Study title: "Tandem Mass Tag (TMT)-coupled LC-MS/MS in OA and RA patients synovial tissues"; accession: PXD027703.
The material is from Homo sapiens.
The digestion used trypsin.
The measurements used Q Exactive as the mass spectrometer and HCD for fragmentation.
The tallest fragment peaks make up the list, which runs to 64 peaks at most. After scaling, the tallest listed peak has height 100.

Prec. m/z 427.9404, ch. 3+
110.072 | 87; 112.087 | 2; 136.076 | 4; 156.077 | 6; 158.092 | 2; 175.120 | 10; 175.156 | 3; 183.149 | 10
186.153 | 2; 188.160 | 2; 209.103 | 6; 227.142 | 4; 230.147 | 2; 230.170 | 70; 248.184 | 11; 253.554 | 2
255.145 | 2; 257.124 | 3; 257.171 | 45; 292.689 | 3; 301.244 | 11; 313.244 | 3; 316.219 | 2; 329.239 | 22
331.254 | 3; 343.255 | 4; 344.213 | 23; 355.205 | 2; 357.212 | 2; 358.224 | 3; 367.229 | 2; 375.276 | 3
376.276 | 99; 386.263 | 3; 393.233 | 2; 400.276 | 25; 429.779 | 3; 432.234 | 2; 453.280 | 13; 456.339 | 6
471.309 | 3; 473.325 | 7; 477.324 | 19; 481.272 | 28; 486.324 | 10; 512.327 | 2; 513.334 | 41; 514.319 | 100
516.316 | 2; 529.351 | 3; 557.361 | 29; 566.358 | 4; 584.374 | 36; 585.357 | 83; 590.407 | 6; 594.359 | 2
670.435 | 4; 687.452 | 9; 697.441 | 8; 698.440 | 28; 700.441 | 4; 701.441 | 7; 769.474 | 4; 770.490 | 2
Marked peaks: 376.276 -> y1+ +K[+229.1629] | 513.334 -> y2+ +H | 257.171 -> y2++ | 584.374 -> y3+ +A | 292.689 -> y3++ | 329.239 -> b1+ +[+229.1629]-V | 400.276 -> b2+ +A | 514.319 -> b3+ +N | 585.357 -> b4+ +A | 698.440 -> b5+ +L | 769.474 -> b6+ +A | 566.358 -> y3-H2O+ | 301.244 -> a1+ | 486.324 -> a3+ | 557.361 -> a4+ | 209.103 -> internal-AH | 257.124 -> internal-ANA | 110.072 -> imm H | 230.170 -> whole tag
Proposed sequence: [+229.1629]-VANALAHK[+229.1629]
Probability: 99%
Formula: C52[13C]8H102N14[15N]2O14 | Share of listed intensity explained: 74% | Cleavages seen: 7 of 7 | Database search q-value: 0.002 | Neutral mass: 1280.799 Da | Order not shown by the fragments: none